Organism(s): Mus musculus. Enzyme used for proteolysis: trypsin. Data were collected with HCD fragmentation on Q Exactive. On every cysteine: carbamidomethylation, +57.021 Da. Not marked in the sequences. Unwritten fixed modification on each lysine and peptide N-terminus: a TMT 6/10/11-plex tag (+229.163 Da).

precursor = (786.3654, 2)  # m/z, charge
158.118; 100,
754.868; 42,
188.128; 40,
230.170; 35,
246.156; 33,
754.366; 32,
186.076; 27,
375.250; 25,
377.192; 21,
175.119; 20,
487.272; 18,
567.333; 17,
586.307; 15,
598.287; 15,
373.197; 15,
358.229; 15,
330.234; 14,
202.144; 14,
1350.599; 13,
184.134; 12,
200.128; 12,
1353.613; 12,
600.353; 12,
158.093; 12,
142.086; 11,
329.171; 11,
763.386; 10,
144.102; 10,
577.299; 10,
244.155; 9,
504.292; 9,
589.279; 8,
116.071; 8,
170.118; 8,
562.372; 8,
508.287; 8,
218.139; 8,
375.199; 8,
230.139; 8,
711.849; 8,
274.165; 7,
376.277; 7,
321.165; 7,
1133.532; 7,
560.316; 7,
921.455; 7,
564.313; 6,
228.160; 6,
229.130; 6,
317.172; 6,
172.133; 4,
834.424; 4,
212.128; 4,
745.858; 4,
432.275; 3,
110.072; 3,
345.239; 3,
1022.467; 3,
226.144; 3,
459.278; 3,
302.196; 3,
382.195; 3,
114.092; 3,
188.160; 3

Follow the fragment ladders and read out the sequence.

Precursor m/z 786.3654, charge 2+, neutral mass 1570.716 Da.

y ladder (C-terminus first), start = water + proton (19.018):
y1 175.119: +156.101 = R
y2 246.156: +71.037 = A
y3 375.199: +129.043 = E
Whole peptide (MH+) minus the last y ion: 1196.52 = residues left unassigned

b series, N-terminal residue first, counted from a proton (1.007):
b1 358.229: +357.222 = Q with the terminal +229.16
b2 487.272: +129.043 = E
b3 600.353: +113.081 = L/I
b4 763.386: +163.033 = M(+31.99)
b5 834.424: +71.038 = A
b6 921.455: +87.031 = S

Between the cleavages of b 921.455 and y 375.199, by the precursor mass: 276.08 = a gap, perhaps E + M(+15.99)

These singly charged ions give only part of the sequence: QELM(+31.99)AS[276.08]EAR. Leu and Ile weigh the same, so both are written L.

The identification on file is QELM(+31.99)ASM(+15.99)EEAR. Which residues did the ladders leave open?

M(+15.99)E accounts for the 276.08 gap (calc. 276.078).
Its calculated mass is 1570.717 Da, and the precursor gives 1570.716.

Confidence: fairly confident, 90%
Ion assignments: y1 (175.119), y2 (246.156), y3 (375.199), b1 (358.229), b2 (487.272), b3 (600.353), b4 (763.386), b5 (834.424), b6 (921.455), y1-NH3 (158.093), y2-NH3 (229.130), b8-CH4SO (1133.532), a1 (330.234), a2 (459.278), parent-CH4SO^2+ (754.366), intact tag (230.170), parent-CH4SO^2+ 13C (754.868)